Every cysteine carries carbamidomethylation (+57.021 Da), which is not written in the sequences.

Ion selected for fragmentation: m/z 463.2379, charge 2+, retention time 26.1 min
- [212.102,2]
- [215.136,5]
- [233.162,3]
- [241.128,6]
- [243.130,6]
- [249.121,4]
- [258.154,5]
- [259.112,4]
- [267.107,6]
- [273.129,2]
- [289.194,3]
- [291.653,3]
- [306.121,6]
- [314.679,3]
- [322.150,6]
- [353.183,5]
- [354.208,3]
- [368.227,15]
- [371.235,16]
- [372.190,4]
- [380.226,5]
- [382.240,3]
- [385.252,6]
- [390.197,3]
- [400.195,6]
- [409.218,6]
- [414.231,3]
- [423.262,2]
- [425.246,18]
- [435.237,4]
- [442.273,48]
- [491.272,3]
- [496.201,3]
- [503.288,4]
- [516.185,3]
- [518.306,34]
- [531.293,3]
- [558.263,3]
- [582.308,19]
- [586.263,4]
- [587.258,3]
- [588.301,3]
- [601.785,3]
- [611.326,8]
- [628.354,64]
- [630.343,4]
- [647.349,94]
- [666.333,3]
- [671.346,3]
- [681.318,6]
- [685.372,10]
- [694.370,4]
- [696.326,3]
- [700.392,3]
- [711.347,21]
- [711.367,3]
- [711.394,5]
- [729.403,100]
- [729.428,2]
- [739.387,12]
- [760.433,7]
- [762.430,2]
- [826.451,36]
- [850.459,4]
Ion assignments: {"y2 +M[Oxidation]R": 322.150, "y3 +L": 435.237, "y4 +F": 582.308, "y4^2": 291.653, "y5 +E": 711.347, "b2 +TL": 215.136, "y2-64": 258.154, "y3-64": 371.235, "y4-64": 518.306, "y5-64": 647.349, "y6-64": 760.433}
ID: TLEFLM[Oxidation]R - good
Calculated mass: 924.4739 Da | Matched intensity: 31% | Bonds covered: 4 of 6 | Neutral mass: 924.461 Da | Order not shown by the fragments: T1-L2, M6-R7

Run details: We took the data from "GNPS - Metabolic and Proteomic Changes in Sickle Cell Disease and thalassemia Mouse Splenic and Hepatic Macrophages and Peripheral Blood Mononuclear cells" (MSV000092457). The origin of the sample is Mus musculus. Recorded for this sample: material: spleen macrophages; health: beta-thalassemia; genotype: Hbbth3/+ (heterozygous beta1/beta2 globin deletion). Proteins were proteolysed with trypsin. MS used: timsTOF Pro 2.